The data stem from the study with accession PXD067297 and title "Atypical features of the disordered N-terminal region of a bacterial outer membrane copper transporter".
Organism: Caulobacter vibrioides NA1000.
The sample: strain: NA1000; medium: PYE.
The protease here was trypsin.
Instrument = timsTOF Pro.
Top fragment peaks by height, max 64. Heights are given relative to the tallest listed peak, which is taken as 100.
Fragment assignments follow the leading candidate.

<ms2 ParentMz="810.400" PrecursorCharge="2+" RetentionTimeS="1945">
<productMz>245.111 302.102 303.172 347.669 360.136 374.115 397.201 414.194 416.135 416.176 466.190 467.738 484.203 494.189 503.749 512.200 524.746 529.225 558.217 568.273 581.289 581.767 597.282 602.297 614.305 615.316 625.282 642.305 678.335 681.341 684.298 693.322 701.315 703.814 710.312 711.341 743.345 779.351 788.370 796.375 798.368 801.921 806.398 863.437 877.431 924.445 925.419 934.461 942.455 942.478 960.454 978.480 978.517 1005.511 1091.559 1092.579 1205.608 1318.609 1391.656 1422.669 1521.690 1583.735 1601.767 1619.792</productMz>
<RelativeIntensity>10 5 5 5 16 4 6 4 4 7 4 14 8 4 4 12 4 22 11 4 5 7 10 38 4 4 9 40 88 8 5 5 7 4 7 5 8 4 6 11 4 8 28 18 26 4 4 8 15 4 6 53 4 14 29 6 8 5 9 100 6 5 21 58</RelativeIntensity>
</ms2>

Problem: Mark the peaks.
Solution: y2+ +QR = 303.172, y4+ +MF = 581.289, y5+ +P = 678.335, y6+ +Q = 806.398, y7+ +A = 877.431, y8+ +T = 978.480, y9+ +I = 1091.559, y10+ +N = 1205.608, y12+ +GE = 1391.656, b5+ = 529.225, b6+ +I = 642.305, b7+ +T = 743.345, b9+ +AQ = 942.455, y8-H2O+ = 960.454, b5-NH3+ = 512.200, b6-NH3+ = 625.282, b8-H2O+ = 796.375, b9-H2O+ = 924.445, b9-NH3+ = 925.419, internal-GENI = 414.194

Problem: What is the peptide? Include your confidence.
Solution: LDGENITAQPMFQR, confident

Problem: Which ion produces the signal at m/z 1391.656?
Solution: m/z 1391.656 is assigned as y12+, that is, the last 12 residues (GENITAQPMFQR), charge 1+.